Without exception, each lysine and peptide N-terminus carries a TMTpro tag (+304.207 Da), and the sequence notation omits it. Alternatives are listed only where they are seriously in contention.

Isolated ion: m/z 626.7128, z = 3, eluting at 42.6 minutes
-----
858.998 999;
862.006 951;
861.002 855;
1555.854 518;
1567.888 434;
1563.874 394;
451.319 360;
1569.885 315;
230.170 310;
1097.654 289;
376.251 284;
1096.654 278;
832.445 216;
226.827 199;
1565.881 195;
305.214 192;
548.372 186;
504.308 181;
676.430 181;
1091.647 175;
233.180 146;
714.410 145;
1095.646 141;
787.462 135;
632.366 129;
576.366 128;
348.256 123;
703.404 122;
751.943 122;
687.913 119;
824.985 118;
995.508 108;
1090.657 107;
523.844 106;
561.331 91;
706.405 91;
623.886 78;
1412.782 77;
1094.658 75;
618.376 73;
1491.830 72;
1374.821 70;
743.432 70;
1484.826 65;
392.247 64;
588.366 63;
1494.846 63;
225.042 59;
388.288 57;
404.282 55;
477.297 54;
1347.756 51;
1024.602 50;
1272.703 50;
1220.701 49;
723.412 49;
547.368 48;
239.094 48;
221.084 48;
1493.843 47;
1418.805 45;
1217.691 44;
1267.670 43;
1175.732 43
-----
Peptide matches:
1) AQGAAEYKK: firm, 99%
PTMs: only the fixed ones
Chemical formula: C66[13C]21H143N15[15N]6O23
Theoretical neutral mass: 1877.1192 Da
Precursor mass error: -1.4 ppm
Bond coverage: 8 of 8
Peaks accounted for: 451.319 y(1); 376.251 b(1); 832.445 b(6); 305.214 whole tag; 504.308 b(2); 714.410 b(8)²⁺; 632.366 b(4); 348.256 a(1); 703.404 b(5); 751.943 y(8)²⁺; 687.913 y(7)²⁺; 995.508 b(7); 523.844 y(3)²⁺; 561.331 b(3); 623.886 y(5)²⁺; 1374.821 y(7); 743.432 y(8)-NH3²⁺; 588.366 y(4)²⁺; 1175.732 y(4)

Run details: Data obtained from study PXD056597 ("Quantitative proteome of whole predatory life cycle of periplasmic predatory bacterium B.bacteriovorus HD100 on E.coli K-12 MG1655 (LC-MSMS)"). The sample was obtained from Bdellovibrio bacteriovorus HD100. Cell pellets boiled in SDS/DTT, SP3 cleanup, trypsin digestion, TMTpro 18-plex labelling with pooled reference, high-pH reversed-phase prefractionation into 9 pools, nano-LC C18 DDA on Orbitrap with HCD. Protease for the digest: trypsin. The measurements were made on Orbitrap Fusion Lumos.